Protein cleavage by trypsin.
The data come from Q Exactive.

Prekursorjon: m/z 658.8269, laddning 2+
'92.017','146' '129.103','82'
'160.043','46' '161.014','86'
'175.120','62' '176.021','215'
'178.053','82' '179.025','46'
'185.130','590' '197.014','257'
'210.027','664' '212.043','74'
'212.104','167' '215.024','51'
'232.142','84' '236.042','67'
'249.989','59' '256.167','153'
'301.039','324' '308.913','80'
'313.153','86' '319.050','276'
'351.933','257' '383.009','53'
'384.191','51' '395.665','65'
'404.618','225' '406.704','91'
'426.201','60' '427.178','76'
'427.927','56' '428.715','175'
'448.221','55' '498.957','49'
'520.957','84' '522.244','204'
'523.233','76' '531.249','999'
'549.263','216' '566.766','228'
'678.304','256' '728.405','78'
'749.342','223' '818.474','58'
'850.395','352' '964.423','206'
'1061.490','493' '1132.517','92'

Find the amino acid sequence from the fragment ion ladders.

The precursor ion at m/z 658.8269 carries charge 2+, so its neutral mass is 1315.639 Da.

The y-ion series, read from the C-terminus, with a start of 19.018 (water plus a proton):
y1 175.120: +156.102 = R
y2 232.142: +57.022 = G
y4 448.221: +216.079 = a gap consistent with D + T, or E + S
y5 549.263: +101.042 = T
y6 678.304: +129.041 = E
y7 749.342: +71.038 = A
y8 850.395: +101.053 = T
y9 964.423: +114.028 = N
y10 1061.490: +97.067 = P
y11 1132.517: +71.027 = A
From the end of the y ladder to the whole peptide (MH+): 184.13 = a gap consistent with A + L/I

b ladder, starting at 1.007 for a proton, read from the N-terminus:
b2 185.130: +184.123 = a gap consistent with A + L/I
b3 256.167: +71.037 = A

Putting the steps together: (184.123 Da)APNTAET(216.079 Da)GR. This is not a full sequence.

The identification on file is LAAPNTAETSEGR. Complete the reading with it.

184.123: LA, 184.121 by calculation
216.079: SE, 216.075 by calculation
Whole peptide: calculated 1315.637 Da, measured 1315.639.

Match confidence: 0.99
Annotated peaks: {"175.12": "y1", "185.13": "b2", "212.10": "PN internal", "232.14": "y2", "256.17": "b3", "313.15": "PNT internal", "384.19": "APNT internal", "448.22": "y4", "522.24": "y10-H2O 2+", "531.25": "y10 2+", "549.26": "y5", "566.77": "y11 2+", "678.30": "y6", "749.34": "y7", "850.40": "y8", "964.42": "y9", "1061.49": "y10", "1132.52": "y11"}